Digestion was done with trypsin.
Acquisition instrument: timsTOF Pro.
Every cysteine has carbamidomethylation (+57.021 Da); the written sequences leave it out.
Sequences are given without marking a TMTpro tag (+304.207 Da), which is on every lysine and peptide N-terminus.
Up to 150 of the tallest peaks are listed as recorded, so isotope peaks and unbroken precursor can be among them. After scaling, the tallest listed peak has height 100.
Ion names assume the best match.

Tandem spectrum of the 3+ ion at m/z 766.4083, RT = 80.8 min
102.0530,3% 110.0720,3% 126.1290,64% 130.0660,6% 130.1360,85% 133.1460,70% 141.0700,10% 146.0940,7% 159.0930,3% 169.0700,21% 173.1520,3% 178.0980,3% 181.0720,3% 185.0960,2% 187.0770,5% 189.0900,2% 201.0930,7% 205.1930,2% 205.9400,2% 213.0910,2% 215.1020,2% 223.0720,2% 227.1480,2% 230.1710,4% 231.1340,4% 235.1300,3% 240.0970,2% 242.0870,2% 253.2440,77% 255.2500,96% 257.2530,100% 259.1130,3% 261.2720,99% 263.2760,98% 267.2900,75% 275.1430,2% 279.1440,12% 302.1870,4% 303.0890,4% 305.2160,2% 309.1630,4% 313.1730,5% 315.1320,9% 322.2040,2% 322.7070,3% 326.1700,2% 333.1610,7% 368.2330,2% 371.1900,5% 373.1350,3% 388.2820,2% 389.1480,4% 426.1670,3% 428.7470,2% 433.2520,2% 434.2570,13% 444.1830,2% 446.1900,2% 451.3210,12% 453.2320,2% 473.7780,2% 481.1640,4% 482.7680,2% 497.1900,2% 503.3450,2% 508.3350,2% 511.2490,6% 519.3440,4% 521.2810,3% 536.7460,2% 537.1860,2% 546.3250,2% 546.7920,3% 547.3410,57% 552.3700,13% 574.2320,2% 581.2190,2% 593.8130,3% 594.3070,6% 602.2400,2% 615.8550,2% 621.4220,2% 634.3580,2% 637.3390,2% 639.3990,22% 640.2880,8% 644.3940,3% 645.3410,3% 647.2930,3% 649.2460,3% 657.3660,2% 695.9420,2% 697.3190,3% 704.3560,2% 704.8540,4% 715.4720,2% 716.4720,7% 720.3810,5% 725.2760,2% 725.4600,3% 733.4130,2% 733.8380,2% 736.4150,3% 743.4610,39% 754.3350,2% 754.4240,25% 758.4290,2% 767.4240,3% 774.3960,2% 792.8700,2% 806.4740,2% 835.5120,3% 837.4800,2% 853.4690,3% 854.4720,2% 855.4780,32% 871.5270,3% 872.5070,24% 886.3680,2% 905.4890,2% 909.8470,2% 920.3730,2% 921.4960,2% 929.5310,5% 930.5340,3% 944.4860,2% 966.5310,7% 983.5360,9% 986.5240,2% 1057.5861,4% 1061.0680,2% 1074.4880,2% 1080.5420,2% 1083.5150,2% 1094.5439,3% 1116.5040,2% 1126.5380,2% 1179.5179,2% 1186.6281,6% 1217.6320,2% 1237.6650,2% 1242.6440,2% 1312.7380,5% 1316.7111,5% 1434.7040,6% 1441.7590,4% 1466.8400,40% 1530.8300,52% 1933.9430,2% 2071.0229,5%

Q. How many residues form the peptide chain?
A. The peptide is 15 residues long.

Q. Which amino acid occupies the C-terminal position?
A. Lysine, K.

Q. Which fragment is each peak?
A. y1 +K 451.3210, y2 +T 552.3700, y3 +S 639.3990, y4 +D 754.4240, y5 +T 855.4780, y6 +Q 983.5360, b1 +E 434.2570, b2 +I 547.3410, b3 +P 644.3940, b4 +V 743.4610, b5 +E 872.5070, b6 +G 929.5310, b7 +Q 1057.5861, b8 +E 1186.6281, y4-H2O 736.4150, y10-H2O^2 704.3560, y10-NH3^2 704.8540, b4-H2O 725.4600, a2 519.3440, a4 715.4720, internal EGQ 315.1320, internal PVE 326.1700, internal PVEGQ 511.2490, cleaved tag 305.2160, reporter ion 126.1290, reporter ion 130.1360, reporter ion 133.1460, b6 13C 930.5340

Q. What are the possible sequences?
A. EIPVEGQEQQTDSTK
Estimated probability: 99%

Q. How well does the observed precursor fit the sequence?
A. Compared with the calculated m/z (766.4087), the error amounts to -0.6 ppm.

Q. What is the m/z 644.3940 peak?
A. At m/z 644.3940 the ion is b3, which denotes the first 3 residues (EIP), charge 1+.

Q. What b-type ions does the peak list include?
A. b1, b2, b3, b4, b5, b6, b7 and b8.